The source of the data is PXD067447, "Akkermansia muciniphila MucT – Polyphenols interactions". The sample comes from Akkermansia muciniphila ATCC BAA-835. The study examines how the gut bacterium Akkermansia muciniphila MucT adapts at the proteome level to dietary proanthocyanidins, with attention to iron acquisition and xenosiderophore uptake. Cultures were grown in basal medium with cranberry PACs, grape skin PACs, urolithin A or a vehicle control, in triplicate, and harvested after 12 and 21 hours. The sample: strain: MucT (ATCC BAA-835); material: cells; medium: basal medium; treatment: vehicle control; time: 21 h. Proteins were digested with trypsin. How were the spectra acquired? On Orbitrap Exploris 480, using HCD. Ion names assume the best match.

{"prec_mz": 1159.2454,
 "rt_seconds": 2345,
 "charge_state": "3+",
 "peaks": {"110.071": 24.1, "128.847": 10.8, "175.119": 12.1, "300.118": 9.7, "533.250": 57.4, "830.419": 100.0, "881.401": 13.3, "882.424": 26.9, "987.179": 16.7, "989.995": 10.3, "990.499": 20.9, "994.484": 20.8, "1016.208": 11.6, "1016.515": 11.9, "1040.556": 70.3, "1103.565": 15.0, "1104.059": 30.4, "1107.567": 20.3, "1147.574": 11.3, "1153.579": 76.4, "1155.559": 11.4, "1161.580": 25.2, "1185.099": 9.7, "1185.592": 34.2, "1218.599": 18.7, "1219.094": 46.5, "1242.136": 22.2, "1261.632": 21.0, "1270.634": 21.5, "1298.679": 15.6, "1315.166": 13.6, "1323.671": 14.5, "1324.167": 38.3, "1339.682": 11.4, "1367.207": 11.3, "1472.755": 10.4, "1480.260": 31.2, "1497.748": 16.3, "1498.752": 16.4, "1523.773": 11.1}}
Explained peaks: 175.119 y1 +R, 533.250 y5, 830.419 y8 +PSL, 1040.556 y10 +PI, 1339.682 y13 +GNQ, 1497.748 y15 +GT, 882.424 y17(2+) +HE, 1103.565 y21(2+), 1185.099 y22(2+) +Y, 881.401 b8, 994.484 b9 +L, 1107.567 b10 +I, 1270.634 b11 +Y, 989.995 b17(2+), 1218.599 b22(2+), 1323.671 b24(2+) +PI, 300.118 b3-H2O, 1153.579 p-NH3(3+), 110.071 Imm-H, 990.499 b17(2+) isotope, 1104.059 y21(2+) isotope, 1219.094 b22(2+) isotope, 1324.167 b24(2+) isotope, 1498.752 y15 isotope
Sequence: ETSLSPEHLIYPVFVHEGTGNQPIPSLPGCTR [strong]
Chemical formula: C155H239N41O48S
Calculated monoisotopic mass: 3474.7242 Da
Error: -2.8 ppm
Matched intensity: 72%
Bonds covered: 11 of 31
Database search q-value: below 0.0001
Species: Akkermansia muciniphila
Precursor neutral mass: 3474.714 Da